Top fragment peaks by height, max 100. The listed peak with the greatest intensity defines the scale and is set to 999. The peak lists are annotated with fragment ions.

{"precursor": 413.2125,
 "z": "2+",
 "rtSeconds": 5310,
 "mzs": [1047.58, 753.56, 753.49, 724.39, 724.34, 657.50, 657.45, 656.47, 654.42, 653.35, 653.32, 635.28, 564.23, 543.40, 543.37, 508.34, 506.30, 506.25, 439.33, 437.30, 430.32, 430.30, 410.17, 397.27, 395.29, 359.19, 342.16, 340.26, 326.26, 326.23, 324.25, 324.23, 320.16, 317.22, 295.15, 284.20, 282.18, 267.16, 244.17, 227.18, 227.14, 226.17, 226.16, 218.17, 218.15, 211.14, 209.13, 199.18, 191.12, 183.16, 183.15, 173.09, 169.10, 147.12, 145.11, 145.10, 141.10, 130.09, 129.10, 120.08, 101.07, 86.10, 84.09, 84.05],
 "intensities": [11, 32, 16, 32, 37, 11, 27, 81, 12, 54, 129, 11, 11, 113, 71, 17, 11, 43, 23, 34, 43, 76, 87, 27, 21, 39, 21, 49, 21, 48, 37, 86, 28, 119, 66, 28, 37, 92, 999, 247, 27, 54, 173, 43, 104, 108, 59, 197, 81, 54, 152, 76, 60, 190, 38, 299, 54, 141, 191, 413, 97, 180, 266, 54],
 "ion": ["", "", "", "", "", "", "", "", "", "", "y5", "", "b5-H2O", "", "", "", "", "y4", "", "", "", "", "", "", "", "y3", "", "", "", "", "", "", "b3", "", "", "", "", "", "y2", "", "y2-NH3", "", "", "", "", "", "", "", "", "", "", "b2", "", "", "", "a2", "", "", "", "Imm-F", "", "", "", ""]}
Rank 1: TAFFDPK
How sure: good
Calculated monoisotopic mass: 824.4069 Da
Matched intensity: 34%
Bond coverage: 4 of 6
Neutral mass: 824.410 Da
Residues the ladder does not order: T1-A2, P6-K7

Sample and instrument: Recorded for this sample: organism: Helicobacter pylori. Protease for the digest: trypsin.